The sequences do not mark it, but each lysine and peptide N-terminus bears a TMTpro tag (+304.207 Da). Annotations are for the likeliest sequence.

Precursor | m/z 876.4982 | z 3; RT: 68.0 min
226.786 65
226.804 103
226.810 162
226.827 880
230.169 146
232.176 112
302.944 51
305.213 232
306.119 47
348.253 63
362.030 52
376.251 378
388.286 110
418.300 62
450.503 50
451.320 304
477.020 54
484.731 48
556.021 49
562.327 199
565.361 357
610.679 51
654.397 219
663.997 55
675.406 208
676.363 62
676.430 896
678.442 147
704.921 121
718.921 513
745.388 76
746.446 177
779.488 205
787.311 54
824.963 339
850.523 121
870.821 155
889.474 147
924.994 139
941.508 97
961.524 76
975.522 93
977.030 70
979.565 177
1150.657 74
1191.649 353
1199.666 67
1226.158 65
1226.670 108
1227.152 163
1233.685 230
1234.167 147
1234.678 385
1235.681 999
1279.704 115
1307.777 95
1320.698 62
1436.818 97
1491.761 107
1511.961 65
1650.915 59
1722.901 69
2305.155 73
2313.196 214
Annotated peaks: 305.213 tag ion; 348.253 a1; 376.251 b1; 451.320 y1; 562.327 b2; 565.361 y2; 654.397 b6++; 675.406 b3; 678.442 y3; 718.921 b7++; 746.446 b4; 779.488 y4; 824.963 b9++; 850.523 y5; 870.821 precursor-NH3+++; 889.474 b10++; 924.994 b11++; 941.508 y11++; 975.522 b12++; 977.030 y12++; 979.565 y6; 1191.649 y8; 1307.777 b6; 1320.698 y9; 1436.818 b7
ID: AWLAEKEPDEATINK
Confidence: secure, 99%
PTMs: only the fixed ones
Formula: C100[13C]21H194N22[15N]6O35
Calculated monoisotopic mass: 2626.4788 Da
Error: -2.3 ppm
Matched intensity: 44%
Bond coverage: 12 of 14
Order not shown by the fragments: E5-K6, P8-D9

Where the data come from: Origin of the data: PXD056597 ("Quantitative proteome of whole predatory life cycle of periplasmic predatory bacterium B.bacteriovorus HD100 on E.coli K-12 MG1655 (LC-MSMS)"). Taxonomy: Bdellovibrio bacteriovorus HD100. Recorded for this sample: strain: HD100 and K-12 MG1655; material: cell pellet; genotype: wild type; medium: Ca/HEPES buffer. enzyme=trypsin. Run on Orbitrap Fusion Lumos.